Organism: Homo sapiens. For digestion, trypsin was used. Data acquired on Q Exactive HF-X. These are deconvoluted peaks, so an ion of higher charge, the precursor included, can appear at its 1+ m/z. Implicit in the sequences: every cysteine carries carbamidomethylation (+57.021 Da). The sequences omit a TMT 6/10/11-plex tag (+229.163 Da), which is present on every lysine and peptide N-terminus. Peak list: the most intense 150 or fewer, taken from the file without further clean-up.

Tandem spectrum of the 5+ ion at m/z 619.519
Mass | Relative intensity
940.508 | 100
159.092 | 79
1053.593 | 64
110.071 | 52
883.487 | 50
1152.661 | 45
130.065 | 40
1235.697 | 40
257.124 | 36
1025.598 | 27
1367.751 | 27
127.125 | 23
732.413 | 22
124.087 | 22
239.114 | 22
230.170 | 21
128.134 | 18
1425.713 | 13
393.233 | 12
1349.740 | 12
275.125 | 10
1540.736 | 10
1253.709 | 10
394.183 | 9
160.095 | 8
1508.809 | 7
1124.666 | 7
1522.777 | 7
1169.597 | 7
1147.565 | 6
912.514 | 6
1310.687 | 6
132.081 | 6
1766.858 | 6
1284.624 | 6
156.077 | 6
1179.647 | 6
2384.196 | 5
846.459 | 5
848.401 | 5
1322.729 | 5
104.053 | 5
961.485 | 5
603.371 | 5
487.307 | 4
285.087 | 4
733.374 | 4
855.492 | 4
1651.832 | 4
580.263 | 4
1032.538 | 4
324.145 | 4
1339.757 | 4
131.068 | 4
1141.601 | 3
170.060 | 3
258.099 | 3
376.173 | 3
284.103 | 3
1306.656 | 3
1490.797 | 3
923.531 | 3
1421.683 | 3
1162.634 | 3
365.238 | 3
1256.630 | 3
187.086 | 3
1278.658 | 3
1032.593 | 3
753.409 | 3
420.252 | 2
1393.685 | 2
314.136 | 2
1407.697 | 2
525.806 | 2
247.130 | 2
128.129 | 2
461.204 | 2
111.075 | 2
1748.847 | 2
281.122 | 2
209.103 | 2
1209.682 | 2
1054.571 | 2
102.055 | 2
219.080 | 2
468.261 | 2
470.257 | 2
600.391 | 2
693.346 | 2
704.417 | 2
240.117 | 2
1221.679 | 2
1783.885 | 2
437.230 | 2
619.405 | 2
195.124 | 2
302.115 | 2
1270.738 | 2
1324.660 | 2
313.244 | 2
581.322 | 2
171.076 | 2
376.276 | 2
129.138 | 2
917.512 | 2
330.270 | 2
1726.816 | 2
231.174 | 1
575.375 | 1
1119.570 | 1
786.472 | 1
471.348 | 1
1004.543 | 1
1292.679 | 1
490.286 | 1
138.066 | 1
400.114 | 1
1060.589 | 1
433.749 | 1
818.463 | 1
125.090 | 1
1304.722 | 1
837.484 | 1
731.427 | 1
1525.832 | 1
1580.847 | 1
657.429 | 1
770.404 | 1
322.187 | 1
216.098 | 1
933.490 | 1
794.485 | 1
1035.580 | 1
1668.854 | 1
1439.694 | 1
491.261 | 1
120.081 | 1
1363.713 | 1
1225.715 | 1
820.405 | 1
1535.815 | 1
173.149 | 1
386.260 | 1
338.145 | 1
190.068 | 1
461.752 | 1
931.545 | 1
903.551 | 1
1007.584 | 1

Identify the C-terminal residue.
Threonine, symbol T.

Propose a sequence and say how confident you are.
YPIEHGIITNWDDMEKIWHHT
Confidence in the match: 0.99

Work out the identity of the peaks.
{"102.06": "y1-18", "104.05": "imm. M", "110.07": "imm. H", "111.08": "imm. H 13C", "127.13": "reporter ion", "128.13": "reporter ion", "128.13": "reporter ion", "129.14": "reporter ion", "159.09": "imm. W", "160.10": "imm. W 13C", "216.10": "internal-TN", "230.17": "whole tag", "231.17": "whole tag 13C", "239.11": "y2-18", "240.12": "y2-18 13C", "247.13": "internal-HH-28", "257.12": "y2", "275.13": "internal-HH", "302.12": "internal-WD", "324.15": "internal-WH", "365.24": "a1", "376.17": "y3-18", "393.23": "b1", "394.18": "y3", "437.23": "internal-IWH", "461.20": "internal-WHH", "471.35": "internal-KI", "487.31": "internal-EK", "490.29": "b2", "525.81": "y6^2", "575.38": "a3", "580.26": "y4", "581.32": "y7-18^2", "600.39": "internal-EKI", "603.37": "b3", "657.43": "internal-KIW", "693.35": "y5", "704.42": "a4", "731.43": "internal-MEKI", "732.41": "b4", "733.37": "internal-DMEK", "786.47": "internal-EKIW", "794.49": "internal-KIWH", "1032.59": "y6-18", "1124.67": "a8", "1152.66": "b8", "1179.65": "y7", "1225.72": "a9", "1235.70": "b9-18", "1253.71": "b9", "1292.68": "y8-18", "1310.69": "y8", "1339.76": "a10", "1349.74": "b10-18", "1367.75": "b10", "1407.70": "y9-18", "1425.71": "y9", "1535.82": "b11-18", "1540.74": "y10", "1651.83": "b12-17", "1668.85": "b12", "1726.82": "y11", "1766.86": "b13-17", "1783.89": "b13", "2384.20": "b16-17"}

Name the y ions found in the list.
y2, y3, y4, y5, y6, y7, y8, y9, y10 and y11.

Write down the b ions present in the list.
b1, b2, b3, b4, b8, b9, b10, b12 and b13.